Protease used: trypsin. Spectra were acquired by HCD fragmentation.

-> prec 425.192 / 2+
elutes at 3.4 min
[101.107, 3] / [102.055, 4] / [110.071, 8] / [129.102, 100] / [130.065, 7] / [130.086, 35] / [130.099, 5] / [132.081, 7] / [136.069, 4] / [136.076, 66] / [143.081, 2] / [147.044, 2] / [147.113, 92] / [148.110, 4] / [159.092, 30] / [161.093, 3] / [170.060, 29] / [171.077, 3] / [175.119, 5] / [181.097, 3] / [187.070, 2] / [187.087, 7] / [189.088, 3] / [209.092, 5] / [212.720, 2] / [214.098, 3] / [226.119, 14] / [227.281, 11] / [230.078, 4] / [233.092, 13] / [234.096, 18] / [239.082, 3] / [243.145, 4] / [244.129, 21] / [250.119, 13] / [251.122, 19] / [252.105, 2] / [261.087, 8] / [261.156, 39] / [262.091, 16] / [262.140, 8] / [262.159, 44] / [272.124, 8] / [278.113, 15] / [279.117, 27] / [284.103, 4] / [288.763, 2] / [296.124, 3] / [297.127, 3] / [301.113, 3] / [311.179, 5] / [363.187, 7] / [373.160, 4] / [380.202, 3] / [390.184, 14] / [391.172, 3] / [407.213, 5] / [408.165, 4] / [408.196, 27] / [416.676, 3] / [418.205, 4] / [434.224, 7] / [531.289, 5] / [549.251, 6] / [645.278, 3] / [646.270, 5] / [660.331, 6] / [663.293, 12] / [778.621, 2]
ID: WNDATDK - 99%
Mods: none | Molecular formula: C36H52N10O14 | Theoretical neutral mass: 848.3664 Da | Share of listed intensity explained: 39% | Bonds covered: 6 of 6 | Precursor neutral mass: 848.369 Da | Order not shown by the fragments: none
Peak identities: 101.107 is imm. K | 129.102 is y(1)-18 | 130.086 is y(1)-17 | 147.113 is y(1) | 159.092 is imm. W | 244.129 is y(2)-18 | 262.140 is y(2) | 284.103 is b(2)-17 | 301.113 is internal NDA | 363.187 is y(3) | 416.676 is precursor-17^2 | 434.224 is y(4) | 549.251 is y(5) | 645.278 is y(6)-18 | 646.270 is y(6)-17 | 663.293 is y(6)